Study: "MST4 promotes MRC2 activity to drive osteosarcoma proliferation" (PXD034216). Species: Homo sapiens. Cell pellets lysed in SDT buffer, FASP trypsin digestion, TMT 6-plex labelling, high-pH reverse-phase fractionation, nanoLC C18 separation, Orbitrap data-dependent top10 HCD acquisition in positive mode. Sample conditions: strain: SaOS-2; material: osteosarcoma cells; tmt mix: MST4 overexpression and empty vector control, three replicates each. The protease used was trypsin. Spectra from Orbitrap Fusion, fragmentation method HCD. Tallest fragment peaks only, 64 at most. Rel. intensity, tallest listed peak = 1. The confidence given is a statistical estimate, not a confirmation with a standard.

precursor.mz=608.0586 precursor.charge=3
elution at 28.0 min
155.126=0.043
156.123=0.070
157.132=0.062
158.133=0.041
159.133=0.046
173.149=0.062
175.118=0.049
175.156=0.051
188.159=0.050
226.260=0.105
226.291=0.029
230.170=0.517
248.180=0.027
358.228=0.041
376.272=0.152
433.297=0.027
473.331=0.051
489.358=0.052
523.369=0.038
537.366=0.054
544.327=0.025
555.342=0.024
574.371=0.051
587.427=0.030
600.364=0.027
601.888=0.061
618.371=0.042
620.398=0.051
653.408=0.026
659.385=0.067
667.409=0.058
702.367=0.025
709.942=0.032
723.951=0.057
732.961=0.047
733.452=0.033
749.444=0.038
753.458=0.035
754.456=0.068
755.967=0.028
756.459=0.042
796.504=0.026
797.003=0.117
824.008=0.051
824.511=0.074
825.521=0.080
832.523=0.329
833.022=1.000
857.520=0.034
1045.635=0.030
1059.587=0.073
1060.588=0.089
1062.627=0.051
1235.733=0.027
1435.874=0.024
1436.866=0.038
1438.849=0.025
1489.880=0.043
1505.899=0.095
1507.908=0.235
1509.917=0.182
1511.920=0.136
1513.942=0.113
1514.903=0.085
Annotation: y(1) (376.27), y(2) (489.36), y(3) (620.40), y(4) (749.44), y(6) (1235.73), y(6)(2+) (618.37), b(1) (587.43), b(3)(2+) (537.37), b(4)(2+) (601.89), b(5)(2+) (667.41), b(6)(2+) (723.95), cleaved tag (230.17)
Best hit: [TMT6plex]-K[TMT6plex]EK[TMT6plex]EMLK[TMT6plex]
Reliability: low
Next best: [TMT6plex]-K[TMT6plex]K[TMT6plex]EEMLK[TMT6plex] (very low)
Another sequence also explains some of the peaks.
Neutral mass: 1821.154 Da